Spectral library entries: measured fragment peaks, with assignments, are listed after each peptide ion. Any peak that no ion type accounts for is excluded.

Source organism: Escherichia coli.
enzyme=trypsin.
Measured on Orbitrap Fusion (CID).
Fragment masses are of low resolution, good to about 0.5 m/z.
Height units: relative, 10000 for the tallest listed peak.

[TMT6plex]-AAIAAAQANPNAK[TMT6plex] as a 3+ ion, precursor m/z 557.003
314.15 1139 [b(5)++]
329.81 5327 [y(4)++]
349.71 4419 [b(6)++]
358.30 255 [y(1)-H2O+]
376.31 1346 [y(1)+]
377.37 327 [y(1)+ 13C]
386.80 2242 [y(5)++]
413.78 3821 [b(7)++]
422.27 648 [y(6)++]
447.37 2244 [y(2)+]
448.43 369 [y(2)+ 13C]
449.36 10000 [b(8)++]
485.25 614 [b(3)+]
506.49 3926 [b(9)++]
544.27 762 [y(3)-NH3+]
545.63 5342 [b(10)-H2O++]
554.80 314 [b(10)++]
561.31 442 [y(3)+]
627.34 1635 [b(5)+]
647.47 2162 [b(12)++]
658.34 8408 [y(4)+]
659.36 2190 [y(4)+ 13C]
698.42 1362 [b(6)+]
699.46 336 [b(6)+ 13C]
755.35 517 [y(5)-NH3+]
772.40 2505 [y(5)+]
773.44 857 [y(5)+ 13C]
826.49 1323 [b(7)+]
827.42 304 [b(7)+ 13C]
843.40 619 [y(6)+]
897.50 1453 [b(8)+]
898.52 527 [b(8)+ 13C]
1011.53 2576 [b(9)+]
1012.56 1116 [b(9)+ 13C]
Match probability: 99%

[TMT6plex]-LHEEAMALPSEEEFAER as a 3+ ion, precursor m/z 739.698
405.31 1461 [b(5)++]
470.63 1744 [b(6)++]
506.28 10000 [b(7)++]
547.20 2856 [y(9)++]
562.68 5068 [b(8)++]
611.52 647 [b(9)++]
780.41 439 [y(6)+]
783.92 304 [b(12)++]
805.18 800 [y(14)++]
848.41 451 [b(13)++]
909.28 293 [y(7)+]
957.43 462 [b(15)++]
1011.53 640 [b(7)+]
1012.67 418 [b(7)+ 13C]
1093.45 8345 [y(9)+]
1094.44 3062 [y(9)+ 13C]
1124.56 1968 [b(8)+]
1125.54 572 [b(8)+ 13C]
1206.57 577 [y(10)+]
Match probability: 99%